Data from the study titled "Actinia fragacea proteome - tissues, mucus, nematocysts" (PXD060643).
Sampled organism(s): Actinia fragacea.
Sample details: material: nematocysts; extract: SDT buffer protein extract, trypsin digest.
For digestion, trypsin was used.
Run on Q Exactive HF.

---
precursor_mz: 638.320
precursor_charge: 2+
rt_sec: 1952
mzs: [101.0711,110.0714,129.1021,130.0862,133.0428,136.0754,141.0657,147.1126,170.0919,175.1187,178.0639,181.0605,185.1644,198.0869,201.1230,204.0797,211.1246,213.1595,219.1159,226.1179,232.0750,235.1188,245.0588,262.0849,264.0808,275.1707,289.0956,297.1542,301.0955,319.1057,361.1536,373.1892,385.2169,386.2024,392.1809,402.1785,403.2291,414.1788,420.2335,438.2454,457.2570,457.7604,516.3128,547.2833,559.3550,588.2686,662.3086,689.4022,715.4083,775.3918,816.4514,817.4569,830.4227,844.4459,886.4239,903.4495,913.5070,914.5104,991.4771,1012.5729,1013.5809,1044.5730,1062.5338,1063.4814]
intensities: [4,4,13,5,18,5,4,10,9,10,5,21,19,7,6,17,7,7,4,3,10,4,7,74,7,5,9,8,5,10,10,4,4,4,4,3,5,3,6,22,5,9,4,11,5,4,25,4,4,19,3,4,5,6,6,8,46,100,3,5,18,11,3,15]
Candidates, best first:
  C(cam)ASLEQAIQQK, probability 0.99
PTMs: carbamidomethylation on C1
Molecular formula: C52H90N16O19S
Monoisotopic mass: 1274.6289 Da
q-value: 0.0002
Explained peaks: 101.0711 = immonium Q; 129.1021 = y1-H2O; 130.0862 = y1-NH3; 133.0428 = a1; 147.1126 = y1; 204.0797 = a2; 232.0750 = b2; 275.1707 = y2; 301.0955 = b3-H2O; 319.1057 = b3; 385.2169 = y3-H2O; 386.2024 = y3-NH3; 403.2291 = y3; 414.1788 = b4-H2O; 516.3128 = y4; 715.4083 = y6; 844.4459 = y7; 1044.5730 = y9
Likely interfering peptide: NM(ox)VPQEATVLR, 2+, precursor 637.33. Ions: 175.1187 = y1; 262.0849 = b2; 361.1536 = b3; 559.3550 = y5; 816.4514 = y7; 913.5070 = y8; 1012.5729 = y9